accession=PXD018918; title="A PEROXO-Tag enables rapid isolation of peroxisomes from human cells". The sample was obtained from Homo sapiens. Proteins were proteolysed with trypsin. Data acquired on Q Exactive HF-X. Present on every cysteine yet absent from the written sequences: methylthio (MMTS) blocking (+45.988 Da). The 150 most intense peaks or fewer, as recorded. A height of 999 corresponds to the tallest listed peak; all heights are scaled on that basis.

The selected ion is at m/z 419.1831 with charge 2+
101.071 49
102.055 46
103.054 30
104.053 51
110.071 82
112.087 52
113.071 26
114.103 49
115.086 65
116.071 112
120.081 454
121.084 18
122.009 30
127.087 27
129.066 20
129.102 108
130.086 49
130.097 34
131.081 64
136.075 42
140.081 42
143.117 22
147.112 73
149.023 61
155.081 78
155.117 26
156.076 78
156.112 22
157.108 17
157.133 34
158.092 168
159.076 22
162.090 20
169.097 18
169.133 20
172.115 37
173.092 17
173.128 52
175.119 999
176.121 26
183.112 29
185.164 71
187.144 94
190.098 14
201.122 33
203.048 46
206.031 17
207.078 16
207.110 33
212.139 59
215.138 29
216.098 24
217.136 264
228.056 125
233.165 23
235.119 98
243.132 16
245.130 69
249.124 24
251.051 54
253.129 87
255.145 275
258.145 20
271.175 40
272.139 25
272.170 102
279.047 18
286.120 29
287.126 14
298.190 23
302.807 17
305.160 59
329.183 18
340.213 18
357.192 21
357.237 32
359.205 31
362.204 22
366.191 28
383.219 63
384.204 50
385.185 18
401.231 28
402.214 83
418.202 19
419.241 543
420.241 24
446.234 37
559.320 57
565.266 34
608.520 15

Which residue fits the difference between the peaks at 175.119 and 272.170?
Observed 97.051, residue mass 97.053, matched to proline (P).

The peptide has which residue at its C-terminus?
That is arginine (R).

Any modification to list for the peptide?
No.

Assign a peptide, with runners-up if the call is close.
CELSSPR
Chance of being right: 95%

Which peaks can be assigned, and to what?
102.055 -> immonium E, 112.087 -> immonium R-17, 122.009 -> a1, 157.108 -> y1-18, 158.092 -> y1-17, 175.119 -> y1, 176.121 -> y1 iso1, 251.051 -> a2, 255.145 -> y2-17, 272.170 -> y2, 279.047 -> b2, 359.205 -> y3, 446.234 -> y4, 559.320 -> y5

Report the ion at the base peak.
Identity of m/z 175.119: y1 - the last residue (R), charge 1+.

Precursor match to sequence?
With a calculated m/z of 419.1833, the error comes to -0.5 ppm.